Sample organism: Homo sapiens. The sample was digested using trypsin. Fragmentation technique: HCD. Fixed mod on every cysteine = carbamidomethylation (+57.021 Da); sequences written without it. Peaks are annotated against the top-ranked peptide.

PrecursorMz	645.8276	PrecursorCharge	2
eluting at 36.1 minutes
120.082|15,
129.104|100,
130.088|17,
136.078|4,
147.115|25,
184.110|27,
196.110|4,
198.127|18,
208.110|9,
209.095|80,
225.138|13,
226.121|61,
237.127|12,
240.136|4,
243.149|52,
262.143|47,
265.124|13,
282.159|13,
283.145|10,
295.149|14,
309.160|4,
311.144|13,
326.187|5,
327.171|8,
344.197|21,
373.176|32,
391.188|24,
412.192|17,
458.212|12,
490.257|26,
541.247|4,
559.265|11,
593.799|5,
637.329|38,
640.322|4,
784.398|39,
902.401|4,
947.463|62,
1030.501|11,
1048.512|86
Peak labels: 147.115: y1 +K | 262.143: y2 +D | 391.188: y3 +E | 490.257: y4 +V | 637.329: y5 +F | 784.398: y6 +F | 947.463: y7 +Y | 1048.512: y8 +T | 243.149: b2 +NK | 344.197: b3 +T | 129.104: y1-H2O | 130.088: y1-NH3 | 373.176: y3-H2O | 1030.501: y8-H2O | 225.138: b2-H2O | 226.121: b2-NH3 | 326.187: b3-H2O | 327.171: b3-NH3 | 283.145: internal YF-CO | 295.149: internal FF | 311.144: internal YF | 412.192: internal TYF | 458.212: internal YFF | 559.265: internal TYFF | 120.082: immonium F | 136.078: immonium Y
Potential peptides:
  NKTYFFVEDK (confidence 99%)
Modified residues: none | Elemental formula: C61H87N13O18 | Error: +8.9 ppm | Intensity explained: 79% | Backbone bonds with an ion: 8 of 9 | Protein match: Stromelysin-1 (MMP3, P08254) | Protein positions: 398-407 | Neutral mass: 1289.641 Da | Order not shown by the fragments: N1-K2